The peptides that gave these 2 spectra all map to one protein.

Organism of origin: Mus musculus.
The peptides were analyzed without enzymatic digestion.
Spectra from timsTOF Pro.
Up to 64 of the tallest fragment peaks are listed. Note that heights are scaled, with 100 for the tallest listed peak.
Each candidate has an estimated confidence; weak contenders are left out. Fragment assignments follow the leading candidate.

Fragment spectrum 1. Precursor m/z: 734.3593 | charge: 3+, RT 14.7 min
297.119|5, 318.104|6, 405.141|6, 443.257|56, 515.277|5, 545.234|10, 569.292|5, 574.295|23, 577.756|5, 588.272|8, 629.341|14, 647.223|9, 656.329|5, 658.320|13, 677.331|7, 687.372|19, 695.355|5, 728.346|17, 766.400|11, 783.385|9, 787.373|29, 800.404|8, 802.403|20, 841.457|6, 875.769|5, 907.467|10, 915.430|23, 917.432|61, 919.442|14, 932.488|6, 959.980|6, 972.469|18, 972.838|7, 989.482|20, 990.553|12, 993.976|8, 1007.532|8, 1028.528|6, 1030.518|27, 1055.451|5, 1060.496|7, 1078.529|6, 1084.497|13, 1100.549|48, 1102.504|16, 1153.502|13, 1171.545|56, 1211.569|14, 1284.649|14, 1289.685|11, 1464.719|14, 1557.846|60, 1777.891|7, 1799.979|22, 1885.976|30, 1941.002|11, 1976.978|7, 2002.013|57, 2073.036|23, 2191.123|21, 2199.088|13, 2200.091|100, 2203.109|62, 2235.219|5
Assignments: 443.26: y4 | 574.30: y5 | 577.76: b10-NH3²⁺ | 658.32: b5 | 687.37: y6 | 728.35: precursor-H2O³⁺ | 787.37: b6 | 802.40: y7 | 915.43: b7 | 917.43: y8 | 919.44: b16-H2O²⁺ | 972.47: b8 | 1030.52: y9 | 1171.55: b10 | 1284.65: b11 | 1941.00: y17
Proposed sequence: MEQRLEQGQAIDDLMPAQK
ID confidence: very high, 99%

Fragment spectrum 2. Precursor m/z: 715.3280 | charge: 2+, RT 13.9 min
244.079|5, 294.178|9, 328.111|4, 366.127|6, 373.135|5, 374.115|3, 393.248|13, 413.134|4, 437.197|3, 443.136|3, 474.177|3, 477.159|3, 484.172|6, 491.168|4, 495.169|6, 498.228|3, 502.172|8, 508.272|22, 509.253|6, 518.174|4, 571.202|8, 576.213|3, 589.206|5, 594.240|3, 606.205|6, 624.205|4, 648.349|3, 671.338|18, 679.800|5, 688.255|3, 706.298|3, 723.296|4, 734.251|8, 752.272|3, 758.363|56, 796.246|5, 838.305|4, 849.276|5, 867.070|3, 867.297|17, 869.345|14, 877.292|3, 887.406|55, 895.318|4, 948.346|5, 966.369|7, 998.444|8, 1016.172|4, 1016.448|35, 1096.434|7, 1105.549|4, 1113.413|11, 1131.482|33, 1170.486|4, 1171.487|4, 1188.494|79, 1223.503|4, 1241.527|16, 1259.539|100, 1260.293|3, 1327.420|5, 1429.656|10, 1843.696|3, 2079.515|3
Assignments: 294.18: y2 | 366.13: int(SYD) | 373.14: int(AGDE) | 374.12: int(DEE) | 393.25: y3 | 495.17: int(ESYD) | 508.27: y4 | 671.34: y5 | 679.80: y12²⁺ | 758.36: y6 | 887.41: y7 | 998.44: y8-H2O | 1016.45: y8 | 1131.48: y9 | 1170.49: y10-H2O | 1171.49: y10-NH3 | 1188.49: y10 | 1241.53: y11-H2O | 1259.54: y11
Proposed sequence: AVAGDEESYDVFK
ID confidence: very high, 99%

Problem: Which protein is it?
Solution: Creatine kinase B-type (Ckb, Q04447).

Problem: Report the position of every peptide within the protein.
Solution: AVAGDEESYDVFK (74-86), MEQRLEQGQAIDDLMPAQK (363-381).

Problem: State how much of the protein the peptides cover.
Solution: Coverage = 32/381 residues = 8%.